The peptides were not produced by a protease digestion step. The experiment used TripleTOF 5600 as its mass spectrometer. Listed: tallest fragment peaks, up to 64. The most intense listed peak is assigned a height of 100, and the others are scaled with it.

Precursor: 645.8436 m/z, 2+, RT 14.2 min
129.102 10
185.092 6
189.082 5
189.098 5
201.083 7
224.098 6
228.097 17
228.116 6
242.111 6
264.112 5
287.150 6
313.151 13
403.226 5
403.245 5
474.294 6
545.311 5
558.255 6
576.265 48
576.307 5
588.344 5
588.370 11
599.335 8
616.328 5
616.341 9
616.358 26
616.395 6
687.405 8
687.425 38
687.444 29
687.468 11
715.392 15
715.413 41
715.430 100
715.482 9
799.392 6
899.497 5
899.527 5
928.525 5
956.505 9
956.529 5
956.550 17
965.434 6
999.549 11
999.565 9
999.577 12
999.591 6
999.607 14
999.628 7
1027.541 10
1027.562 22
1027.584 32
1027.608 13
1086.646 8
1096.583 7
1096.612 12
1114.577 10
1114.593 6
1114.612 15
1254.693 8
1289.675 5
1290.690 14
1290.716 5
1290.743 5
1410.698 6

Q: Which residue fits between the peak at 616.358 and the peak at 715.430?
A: The gap comes to 99.072. The residue that fits is valine (V), residue mass 99.068.

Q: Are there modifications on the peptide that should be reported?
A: None.

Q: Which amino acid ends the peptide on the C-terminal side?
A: G, glycine.

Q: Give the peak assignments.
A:
576.265,y(7)
545.311,b(5)
616.358,b(6) +A
715.430,b(7) +V
899.497,b(9) +PS
956.529,b(10) +G
1027.562,b(11) +A
1114.593,b(12) +S
558.255,y(7)-H2O
799.392,y(10)-H2O
599.335,b(6)-NH3
1096.583,b(12)-H2O
687.425,a(7)
999.565,a(11)
242.111,PSG internal
313.151,PSGA internal

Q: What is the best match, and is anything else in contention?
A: GLFRAAVPSGASTG
Confidence in the match: very high, 99%
Close rivals: nothing close

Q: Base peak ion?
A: m/z 715.430 is due to b(7), that is, the first 7 residues (GLFRAAV), charge 1+.

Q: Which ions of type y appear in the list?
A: y7.

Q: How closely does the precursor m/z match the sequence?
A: The error is -0.1 ppm, given a calculated m/z of 645.8437.